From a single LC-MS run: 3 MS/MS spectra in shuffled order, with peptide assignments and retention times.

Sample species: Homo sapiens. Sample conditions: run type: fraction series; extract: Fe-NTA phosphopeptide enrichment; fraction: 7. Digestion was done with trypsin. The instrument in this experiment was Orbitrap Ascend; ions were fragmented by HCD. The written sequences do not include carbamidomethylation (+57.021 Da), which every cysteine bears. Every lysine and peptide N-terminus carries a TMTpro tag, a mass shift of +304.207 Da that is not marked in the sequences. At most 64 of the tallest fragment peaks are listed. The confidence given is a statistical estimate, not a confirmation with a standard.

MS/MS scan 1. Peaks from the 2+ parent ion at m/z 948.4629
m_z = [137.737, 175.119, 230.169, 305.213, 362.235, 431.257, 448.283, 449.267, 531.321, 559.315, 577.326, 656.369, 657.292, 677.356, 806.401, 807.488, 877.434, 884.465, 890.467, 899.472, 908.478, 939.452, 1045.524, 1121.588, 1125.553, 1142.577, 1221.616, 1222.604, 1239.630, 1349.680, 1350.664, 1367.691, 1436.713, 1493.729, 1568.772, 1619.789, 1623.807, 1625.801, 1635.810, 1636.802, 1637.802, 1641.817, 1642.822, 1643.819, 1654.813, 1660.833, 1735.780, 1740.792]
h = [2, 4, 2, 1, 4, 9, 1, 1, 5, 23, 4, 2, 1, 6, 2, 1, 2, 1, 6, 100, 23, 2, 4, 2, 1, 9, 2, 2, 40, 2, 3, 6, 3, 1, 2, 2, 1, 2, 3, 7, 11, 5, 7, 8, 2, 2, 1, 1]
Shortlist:
- GS[+79.9663]QPPPAAESQSSLR (0.99)
Labelled peaks:
  175.12 y1
  305.21 whole tag
  362.24 b1
  431.26 b2-H3PO4
  559.32 b3-H3PO4
  656.37 b4-H3PO4
  657.29 b3
  677.36 y6
  806.40 y7
  877.43 y8
  899.47 precursor-H3PO4²⁺
  939.45 precursor-H2O²⁺
  1045.52 y10
  1121.59 b9-H3PO4
  1125.55 y11-NH3
  1142.58 y11
  1221.62 y12-H2O
  1222.60 y12-NH3
  1239.63 y12
  1349.68 y13-H2O
  1350.66 y13-NH3
  1367.69 y13
  1436.71 y14-H3PO4
RT (min): 31.2

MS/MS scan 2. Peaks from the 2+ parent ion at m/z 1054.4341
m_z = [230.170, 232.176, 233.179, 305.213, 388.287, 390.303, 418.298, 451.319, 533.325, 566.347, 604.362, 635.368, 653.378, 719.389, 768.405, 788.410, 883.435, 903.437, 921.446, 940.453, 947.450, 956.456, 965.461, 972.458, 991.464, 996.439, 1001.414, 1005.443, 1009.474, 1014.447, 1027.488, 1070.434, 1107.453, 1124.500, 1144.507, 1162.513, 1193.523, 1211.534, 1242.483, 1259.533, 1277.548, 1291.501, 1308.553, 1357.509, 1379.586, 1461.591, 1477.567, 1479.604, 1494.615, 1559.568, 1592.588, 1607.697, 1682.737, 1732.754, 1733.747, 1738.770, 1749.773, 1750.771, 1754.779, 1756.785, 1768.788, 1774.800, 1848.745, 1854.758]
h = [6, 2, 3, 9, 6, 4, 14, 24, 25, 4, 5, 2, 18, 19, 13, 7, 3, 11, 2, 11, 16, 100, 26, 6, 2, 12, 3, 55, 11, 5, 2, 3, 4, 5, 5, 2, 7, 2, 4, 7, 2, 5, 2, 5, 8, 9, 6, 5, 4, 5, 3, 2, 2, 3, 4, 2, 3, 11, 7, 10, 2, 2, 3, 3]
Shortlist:
- LDADS[+79.9663]DS[+79.9663]GDDSDK (0.99)
Labelled peaks:
  305.21 whole tag
  390.30 a1
  418.30 b1
  451.32 y1
  533.33 b2
  566.35 y2
  604.36 b3
  635.37 y3-H2O
  653.38 y3
  719.39 b4
  768.41 y4
  788.41 b5-H3PO4
  883.44 y5
  903.44 b6-H3PO4
  940.45 y6
  1001.41 b6
  1005.44 precursor-H3PO4²⁺
  1009.47 y7-H3PO4
  1070.43 b7-H3PO4
  1107.45 y7
  1124.50 y8-H3PO4
  1242.48 b9-H3PO4
  1291.50 y9-H3PO4
  1357.51 b10-H3PO4
  1477.57 y11-H3PO4
  1559.57 b12-H3PO4
  1592.59 y12-H3PO4
RT (min): 40.1

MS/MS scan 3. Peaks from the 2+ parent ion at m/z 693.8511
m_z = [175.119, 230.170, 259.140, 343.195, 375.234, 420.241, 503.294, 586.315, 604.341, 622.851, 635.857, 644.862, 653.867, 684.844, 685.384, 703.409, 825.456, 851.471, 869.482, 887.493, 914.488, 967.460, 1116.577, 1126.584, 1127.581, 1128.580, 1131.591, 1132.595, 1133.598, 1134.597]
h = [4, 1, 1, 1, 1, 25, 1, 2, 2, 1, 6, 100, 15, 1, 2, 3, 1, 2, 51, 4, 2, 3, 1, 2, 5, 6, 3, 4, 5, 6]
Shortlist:
- DPS[+79.9663]VTQVTR (0.99)
Labelled peaks:
  175.12 y1
  259.14 y2-NH3
  375.23 y3
  420.24 b1
  503.29 y4
  586.32 b3-H3PO4
  604.34 y5
  644.86 precursor-H3PO4²⁺
  684.84 precursor-H2O²⁺
  685.38 b4-H3PO4
  703.41 y6
  869.48 y8-H3PO4
  914.49 b6-H3PO4
  967.46 y8
RT (min): 33.5